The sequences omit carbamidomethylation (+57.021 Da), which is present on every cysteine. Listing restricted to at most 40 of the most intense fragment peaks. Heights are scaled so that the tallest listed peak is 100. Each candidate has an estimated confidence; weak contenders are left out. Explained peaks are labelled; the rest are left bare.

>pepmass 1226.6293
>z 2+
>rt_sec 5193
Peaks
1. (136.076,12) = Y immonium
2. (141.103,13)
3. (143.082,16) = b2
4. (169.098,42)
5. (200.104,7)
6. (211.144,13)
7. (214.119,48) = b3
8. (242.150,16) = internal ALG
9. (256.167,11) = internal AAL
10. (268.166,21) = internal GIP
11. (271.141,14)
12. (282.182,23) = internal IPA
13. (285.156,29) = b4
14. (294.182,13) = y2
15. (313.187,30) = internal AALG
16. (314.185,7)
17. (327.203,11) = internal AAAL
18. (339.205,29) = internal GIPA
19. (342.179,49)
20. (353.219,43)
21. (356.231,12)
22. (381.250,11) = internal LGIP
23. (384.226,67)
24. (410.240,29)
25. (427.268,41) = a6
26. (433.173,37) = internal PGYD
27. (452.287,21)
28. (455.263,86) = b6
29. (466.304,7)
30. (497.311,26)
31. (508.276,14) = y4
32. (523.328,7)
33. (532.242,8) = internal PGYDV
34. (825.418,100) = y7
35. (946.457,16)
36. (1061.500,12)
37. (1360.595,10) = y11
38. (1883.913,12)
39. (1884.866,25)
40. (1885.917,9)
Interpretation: AAAALGIPAVSGLYEENPGYDVFK 0.90
PTMs: none
Calculated monoisotopic mass: 2451.2322 Da
Protein: Glycine/betaine/sarcosine/D-proline reductase family selenoprotein B (HMPREF9195_00486, A0AA87TFR0)
Measured neutral mass: 2451.244 Da
Stretches of unproven order: L5-G6, I7-L13, Y14-N17, P18-Y20, D21-V22, F23-K24

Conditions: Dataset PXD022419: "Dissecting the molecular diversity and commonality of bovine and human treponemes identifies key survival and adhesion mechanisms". Proteins were proteolysed with trypsin. Instrument used: Q Exactive.